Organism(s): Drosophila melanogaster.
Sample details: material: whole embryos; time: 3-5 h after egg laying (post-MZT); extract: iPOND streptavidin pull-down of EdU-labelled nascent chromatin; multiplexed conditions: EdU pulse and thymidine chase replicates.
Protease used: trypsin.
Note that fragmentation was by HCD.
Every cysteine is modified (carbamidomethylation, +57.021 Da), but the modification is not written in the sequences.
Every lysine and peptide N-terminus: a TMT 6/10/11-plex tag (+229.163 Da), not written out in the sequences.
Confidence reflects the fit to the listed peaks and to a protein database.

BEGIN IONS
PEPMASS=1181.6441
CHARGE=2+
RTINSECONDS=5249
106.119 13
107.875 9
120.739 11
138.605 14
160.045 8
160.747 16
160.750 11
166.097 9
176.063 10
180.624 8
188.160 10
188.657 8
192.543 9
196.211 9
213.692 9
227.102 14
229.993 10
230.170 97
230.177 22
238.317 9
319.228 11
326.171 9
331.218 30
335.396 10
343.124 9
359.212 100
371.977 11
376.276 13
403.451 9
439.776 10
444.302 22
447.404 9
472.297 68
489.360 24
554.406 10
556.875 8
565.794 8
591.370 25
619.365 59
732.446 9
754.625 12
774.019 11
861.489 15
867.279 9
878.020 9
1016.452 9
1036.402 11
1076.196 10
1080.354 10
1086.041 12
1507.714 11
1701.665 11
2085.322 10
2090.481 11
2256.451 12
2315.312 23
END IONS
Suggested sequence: ELFIEPEVADADSIDLK, 90%
Elemental formula: C101[13C]8H174N20[15N]2O35; Monoisotopic mass: 2361.2721 Da; Precursor error: +0.7 ppm; Bonds covered: 7 of 16; Protein: Flap endonuclease 1 (Fen1, Q7K7A9); Organism: Drosophila melanogaster
What each peak is:
376.276 y1 +K
489.360 y2 +L
359.212 b1 +E
472.297 b2 +L
619.365 b3 +F
732.446 b4 +I
861.489 b5 +E
331.218 a1
444.302 a2
591.370 a3
326.171 int PEV
230.170 cleaved tag